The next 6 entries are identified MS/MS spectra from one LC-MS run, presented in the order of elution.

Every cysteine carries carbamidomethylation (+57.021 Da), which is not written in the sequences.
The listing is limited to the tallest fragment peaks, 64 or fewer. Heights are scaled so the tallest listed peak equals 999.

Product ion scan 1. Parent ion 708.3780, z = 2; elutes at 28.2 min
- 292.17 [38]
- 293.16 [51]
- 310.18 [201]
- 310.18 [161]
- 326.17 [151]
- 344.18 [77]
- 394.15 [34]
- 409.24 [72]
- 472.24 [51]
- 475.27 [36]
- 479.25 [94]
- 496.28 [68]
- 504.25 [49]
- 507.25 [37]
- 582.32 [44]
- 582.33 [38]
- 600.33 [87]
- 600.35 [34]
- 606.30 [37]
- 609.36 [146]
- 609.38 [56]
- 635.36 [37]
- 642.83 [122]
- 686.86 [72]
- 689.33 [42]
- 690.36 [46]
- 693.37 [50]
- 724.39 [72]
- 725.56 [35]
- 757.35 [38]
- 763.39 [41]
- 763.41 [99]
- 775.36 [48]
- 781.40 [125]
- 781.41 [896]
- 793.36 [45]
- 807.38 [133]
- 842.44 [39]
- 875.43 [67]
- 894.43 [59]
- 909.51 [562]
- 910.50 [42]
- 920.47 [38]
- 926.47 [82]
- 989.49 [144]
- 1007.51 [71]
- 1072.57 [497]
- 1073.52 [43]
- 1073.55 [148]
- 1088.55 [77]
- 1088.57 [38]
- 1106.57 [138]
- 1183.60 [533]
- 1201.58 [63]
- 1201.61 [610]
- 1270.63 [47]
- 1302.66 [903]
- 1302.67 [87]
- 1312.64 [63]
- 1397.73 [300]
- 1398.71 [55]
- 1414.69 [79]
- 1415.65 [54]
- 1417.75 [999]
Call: ITEYKGDLSVYK (confident)
Error: +5.0 ppm; Precursor neutral mass: 1414.741 Da
Fragment annotation: 1302.66 y11; 781.41 y7; 1201.61 y10; 909.51 y8; 1183.60 y10-18; 1072.57 y9; 310.18 y2; 326.17 b3-18; 609.36 y5; 989.49 b9-18; 1106.57 b10; 807.38 b7; 642.83 y11-18^2; 763.41 y7-18; 479.25 y4-17; 344.18 b3; 724.39 y6; 409.24 y3; 1007.51 b9; 496.28 y4; 504.25 b9^2; 920.47 b8; 1088.57 b10-18; 507.25 b4

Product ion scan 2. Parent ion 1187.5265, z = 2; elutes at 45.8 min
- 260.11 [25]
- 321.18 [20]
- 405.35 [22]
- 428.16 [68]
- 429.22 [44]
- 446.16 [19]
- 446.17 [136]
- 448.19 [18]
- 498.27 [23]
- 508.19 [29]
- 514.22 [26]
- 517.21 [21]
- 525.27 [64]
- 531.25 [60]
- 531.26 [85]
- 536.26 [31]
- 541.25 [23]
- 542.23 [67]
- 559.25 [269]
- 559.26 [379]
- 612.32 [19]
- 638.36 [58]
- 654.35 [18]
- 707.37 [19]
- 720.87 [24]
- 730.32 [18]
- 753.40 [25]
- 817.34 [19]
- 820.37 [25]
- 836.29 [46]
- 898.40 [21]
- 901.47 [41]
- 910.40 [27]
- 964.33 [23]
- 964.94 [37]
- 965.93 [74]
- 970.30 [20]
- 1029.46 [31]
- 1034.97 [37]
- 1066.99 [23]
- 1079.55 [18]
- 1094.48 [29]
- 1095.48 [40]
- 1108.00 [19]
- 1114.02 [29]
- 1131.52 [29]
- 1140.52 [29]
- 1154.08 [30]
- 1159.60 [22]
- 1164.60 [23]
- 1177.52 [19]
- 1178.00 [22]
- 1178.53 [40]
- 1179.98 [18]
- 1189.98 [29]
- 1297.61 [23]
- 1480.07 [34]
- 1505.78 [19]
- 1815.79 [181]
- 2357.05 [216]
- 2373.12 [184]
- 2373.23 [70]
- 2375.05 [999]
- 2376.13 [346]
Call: ADMQIPCDYNGEDINIGFSSK (probable)
Error: +5.5 ppm; Protein: Beta sliding clamp (dnaN, A0A3M7TGK3); Protein's organism: Chryseobacterium nematophagum; Precursor neutral mass: 2373.038 Da
Fragment annotation: 559.26 b5; 1815.79 y16; 446.17 b4; 531.26 a5; 428.16 b4-18; 542.23 b5-17; 525.27 y5; 638.36 y6; 1178.53 prec-18^2; 964.94 y17^2; 1094.48 y19^2; 541.25 b5-18; 321.18 y3

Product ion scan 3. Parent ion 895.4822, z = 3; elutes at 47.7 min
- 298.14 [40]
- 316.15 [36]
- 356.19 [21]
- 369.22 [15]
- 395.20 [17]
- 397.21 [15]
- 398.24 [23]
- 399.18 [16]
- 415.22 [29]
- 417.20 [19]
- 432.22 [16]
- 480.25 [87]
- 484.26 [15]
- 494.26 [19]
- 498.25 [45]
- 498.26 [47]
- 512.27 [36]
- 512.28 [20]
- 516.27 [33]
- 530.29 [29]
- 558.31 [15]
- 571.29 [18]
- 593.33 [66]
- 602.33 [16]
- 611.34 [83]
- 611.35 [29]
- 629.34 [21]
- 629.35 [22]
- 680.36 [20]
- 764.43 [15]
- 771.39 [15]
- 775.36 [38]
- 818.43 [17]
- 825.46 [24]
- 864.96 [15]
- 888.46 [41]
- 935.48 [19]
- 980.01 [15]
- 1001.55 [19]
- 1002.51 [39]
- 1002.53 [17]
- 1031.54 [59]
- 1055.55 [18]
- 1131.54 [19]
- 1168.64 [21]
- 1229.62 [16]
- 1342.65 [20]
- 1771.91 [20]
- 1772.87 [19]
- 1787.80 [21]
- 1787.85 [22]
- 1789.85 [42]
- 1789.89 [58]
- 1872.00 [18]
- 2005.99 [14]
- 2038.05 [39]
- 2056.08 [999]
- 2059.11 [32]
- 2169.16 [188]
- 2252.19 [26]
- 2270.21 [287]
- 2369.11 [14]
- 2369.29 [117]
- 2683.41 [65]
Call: ESVVTLPSGLQYEIITEGNGAKPGPK (probable)
Error: +6.7 ppm; Protein: Peptidyl-prolyl cis-trans isomerase (D1631_15770, A0A3M7TJ13); Protein's organism: Chryseobacterium nematophagum; Precursor neutral mass: 2683.425 Da
Fragment annotation: 2056.08 y20; 2270.21 y22; 2169.16 y21; 2369.29 y23; 611.34 b6-18; 498.25 b5-18; 298.14 b3-18; 2038.05 y20-18; 316.15 b3; 516.27 b5; 415.22 b4; 2252.19 y22-18; 825.46 y9; 398.24 y4; 629.35 b6; 1168.64 y12; 1055.55 y11; 1872.00 y18; 980.01 y19^2; 397.21 b4-18

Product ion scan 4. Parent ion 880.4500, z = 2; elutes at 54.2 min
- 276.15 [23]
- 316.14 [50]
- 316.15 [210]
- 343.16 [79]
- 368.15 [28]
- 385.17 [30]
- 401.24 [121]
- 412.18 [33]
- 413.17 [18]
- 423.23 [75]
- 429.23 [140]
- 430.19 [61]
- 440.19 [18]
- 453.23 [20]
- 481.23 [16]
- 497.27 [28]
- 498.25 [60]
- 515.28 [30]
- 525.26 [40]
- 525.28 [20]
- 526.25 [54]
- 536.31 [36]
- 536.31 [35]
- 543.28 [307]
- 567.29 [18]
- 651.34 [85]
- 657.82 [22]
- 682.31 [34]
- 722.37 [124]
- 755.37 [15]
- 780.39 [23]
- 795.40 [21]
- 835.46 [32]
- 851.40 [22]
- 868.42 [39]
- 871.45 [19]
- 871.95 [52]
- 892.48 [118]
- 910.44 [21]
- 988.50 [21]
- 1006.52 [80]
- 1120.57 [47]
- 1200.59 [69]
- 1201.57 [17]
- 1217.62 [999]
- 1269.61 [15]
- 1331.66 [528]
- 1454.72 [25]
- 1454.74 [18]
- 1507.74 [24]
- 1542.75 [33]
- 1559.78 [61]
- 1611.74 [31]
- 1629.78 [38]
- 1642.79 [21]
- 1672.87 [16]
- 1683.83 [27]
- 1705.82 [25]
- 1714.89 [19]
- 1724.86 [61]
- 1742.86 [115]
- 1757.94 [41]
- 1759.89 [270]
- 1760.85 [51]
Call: SLDINPNNGLADLFEK (confident)
Error: +3.8 ppm; Protein: Isocitrate dehydrogenase [NADP] (D1632_09180, A0A3M7LB53); Protein's organism: Chryseobacterium nematophagum; Precursor neutral mass: 1758.885 Da
Fragment annotation: 1217.62 y11; 1331.66 y12; 543.28 b5; 1759.89 prec; 316.15 b3; 429.23 b4; 722.37 y6; 401.24 a4; 892.48 y8; 651.34 y5; 1006.52 y9; 343.16 internal-DIN; 423.23 y3; 1200.59 y11-17; 1559.78 y14; 526.25 b5-17; 871.95 prec-17^2; 1120.57 y10; 525.26 b5-18; 868.42 b8; 536.31 y4; 1542.75 y14-17; 835.46 y7; 515.28 a5; 276.15 y2; 780.39 y14^2; 851.40 b8-17; 657.82 y12-17^2; 988.50 y9-18; 871.45 prec-18^2; 567.29 internal-PNNGLA; 440.19 internal-NPNN; 1672.87 y15

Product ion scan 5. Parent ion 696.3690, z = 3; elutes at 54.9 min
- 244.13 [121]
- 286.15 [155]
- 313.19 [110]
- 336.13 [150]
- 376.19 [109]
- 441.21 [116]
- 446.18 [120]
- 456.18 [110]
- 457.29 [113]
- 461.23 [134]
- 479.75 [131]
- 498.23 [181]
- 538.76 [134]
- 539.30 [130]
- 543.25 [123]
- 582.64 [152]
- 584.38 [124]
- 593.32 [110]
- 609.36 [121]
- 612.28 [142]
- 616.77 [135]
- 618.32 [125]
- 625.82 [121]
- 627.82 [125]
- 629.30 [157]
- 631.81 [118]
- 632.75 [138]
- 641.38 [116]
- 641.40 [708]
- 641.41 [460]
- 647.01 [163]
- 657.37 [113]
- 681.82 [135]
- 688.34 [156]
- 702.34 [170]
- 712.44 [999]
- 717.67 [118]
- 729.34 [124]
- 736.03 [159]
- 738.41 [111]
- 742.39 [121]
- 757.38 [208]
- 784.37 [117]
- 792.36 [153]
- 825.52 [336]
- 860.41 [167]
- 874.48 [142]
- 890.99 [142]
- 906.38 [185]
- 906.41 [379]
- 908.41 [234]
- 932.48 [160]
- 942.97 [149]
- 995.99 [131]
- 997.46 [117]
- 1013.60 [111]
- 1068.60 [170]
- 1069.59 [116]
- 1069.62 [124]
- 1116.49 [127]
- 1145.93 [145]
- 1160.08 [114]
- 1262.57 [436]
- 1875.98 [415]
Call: MPESIAYNLGGELAGPLINK (probable)
Error: +4.0 ppm; Precursor neutral mass: 2086.085 Da
Fragment annotation: 712.44 y7; 641.40 y6; 1262.57 b12; 906.41 b8; 825.52 y8; 1068.60 y11; 629.30 b6; 792.36 b7; 1116.49 b11-17; 584.38 y5; 244.13 y2-17

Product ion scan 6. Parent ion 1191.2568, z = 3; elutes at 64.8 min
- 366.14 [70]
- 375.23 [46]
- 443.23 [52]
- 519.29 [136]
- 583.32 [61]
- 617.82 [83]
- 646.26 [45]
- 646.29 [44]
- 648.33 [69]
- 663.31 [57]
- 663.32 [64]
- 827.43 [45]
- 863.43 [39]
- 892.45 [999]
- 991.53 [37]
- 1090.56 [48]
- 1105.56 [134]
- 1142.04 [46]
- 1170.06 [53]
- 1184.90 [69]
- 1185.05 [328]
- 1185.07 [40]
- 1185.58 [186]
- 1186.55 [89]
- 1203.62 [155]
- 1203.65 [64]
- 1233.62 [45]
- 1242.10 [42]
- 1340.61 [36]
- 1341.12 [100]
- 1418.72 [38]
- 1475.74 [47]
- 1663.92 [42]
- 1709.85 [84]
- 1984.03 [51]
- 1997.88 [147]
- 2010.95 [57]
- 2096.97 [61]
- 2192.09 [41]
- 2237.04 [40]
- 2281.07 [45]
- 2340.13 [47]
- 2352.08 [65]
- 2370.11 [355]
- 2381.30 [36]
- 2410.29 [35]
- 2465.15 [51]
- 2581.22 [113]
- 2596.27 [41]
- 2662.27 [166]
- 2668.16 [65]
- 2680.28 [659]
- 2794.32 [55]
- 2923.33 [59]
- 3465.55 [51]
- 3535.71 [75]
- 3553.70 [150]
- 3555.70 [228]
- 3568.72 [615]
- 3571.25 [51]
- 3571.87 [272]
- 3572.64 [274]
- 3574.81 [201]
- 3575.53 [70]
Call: QNTVGYSLNLISQSNDQFSLEQNVPFEGSTVR (probable)
Error: +7.2 ppm; Precursor neutral mass: 3570.749 Da
Fragment annotation: 892.45 y8; 2680.28 b24; 1185.05 y21^2; 1185.58 prec-17^3; 2662.27 b24-18; 519.29 y5; 1105.56 y10; 2581.22 b23; 1709.85 y15; 648.33 y6; 2352.08 y21-17; 1203.65 b11; 2096.97 b19; 663.31 b6; 443.23 b4; 2465.15 y22-17; 1090.56 b10; 1475.74 y13; 375.23 y3; 1233.62 y11; 646.29 b6-17; 2192.09 b20-18; 863.43 b8; 1418.72 b13; 991.53 y9

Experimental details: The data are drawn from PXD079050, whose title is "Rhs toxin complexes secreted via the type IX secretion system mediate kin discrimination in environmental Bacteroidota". The sample was taken from Chryseobacterium nematophagum. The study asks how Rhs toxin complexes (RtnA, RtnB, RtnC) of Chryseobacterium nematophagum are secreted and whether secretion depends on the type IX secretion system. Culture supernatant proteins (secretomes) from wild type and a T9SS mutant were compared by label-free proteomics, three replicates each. Sample details: material: culture supernatant (secreted proteins); time: overnight culture; extract: TCA precipitation. Digestion: trypsin. Instrument | timsTOF HT.